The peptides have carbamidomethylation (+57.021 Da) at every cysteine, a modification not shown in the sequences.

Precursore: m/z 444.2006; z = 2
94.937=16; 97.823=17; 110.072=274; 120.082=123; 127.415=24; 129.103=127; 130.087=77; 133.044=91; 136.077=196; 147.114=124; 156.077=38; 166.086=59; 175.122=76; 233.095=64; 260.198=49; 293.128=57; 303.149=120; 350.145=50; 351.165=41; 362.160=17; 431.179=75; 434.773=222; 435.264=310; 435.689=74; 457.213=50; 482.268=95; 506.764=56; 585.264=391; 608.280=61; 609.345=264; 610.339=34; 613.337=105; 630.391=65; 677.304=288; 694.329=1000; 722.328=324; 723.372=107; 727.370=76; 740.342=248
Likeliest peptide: CNRPGHF - 0.75; or something unlisted - 0.25
Identified fragments: 585.264 = b5; 722.328 = b6; 110.072 = immonium H; 120.082 = immonium F; 303.149 = y2; 133.044 = a1; 727.370 = y6; 431.179 = b3; 435.689 = precursor-NH3++; 166.086 = y1; 293.128 = b5++; 457.213 = y4

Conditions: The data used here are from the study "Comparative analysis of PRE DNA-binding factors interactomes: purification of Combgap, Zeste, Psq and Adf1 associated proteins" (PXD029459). Source species: Drosophila melanogaster. Sample details: strain: S2 cells; material: nuclear extract; extract: immunoprecipitation eluate. Enzyme used for proteolysis: trypsin. Data were collected on Orbitrap Fusion Lumos.